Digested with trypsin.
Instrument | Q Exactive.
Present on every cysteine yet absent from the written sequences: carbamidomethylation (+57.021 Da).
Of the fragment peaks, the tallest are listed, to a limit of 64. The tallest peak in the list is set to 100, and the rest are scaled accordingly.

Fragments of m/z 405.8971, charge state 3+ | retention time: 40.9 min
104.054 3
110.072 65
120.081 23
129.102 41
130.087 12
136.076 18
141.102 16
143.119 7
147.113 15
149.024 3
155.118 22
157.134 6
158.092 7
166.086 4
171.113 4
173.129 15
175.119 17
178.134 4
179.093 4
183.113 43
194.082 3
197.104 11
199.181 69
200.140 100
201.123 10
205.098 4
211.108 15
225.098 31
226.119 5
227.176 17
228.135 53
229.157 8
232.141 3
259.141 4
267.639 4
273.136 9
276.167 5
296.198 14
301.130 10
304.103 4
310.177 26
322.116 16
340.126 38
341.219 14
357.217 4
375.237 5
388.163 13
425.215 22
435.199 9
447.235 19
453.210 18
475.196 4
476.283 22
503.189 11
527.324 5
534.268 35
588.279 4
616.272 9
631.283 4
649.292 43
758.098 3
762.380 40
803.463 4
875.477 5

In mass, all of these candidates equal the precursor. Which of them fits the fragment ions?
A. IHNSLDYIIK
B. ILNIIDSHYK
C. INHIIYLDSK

Candidate B.

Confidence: very high
Assigned peaks:
y(1) 147.11
y(2) 310.18
y(3) 447.24
y(4) 534.27
y(4)^2 267.64
y(5) 649.29
y(6) 762.38
b(2) 227.18
b(3) 341.22
y(1)-H2O 129.10
y(1)-NH3 130.09
y(5)-H2O 631.28
a(2) 199.18
internal-DSH-H2O 322.12
internal-DSH 340.13
internal-SHY 388.16
internal-IDSH 453.21
internal-DSHY 503.19
immonium H 110.07
immonium Y 136.08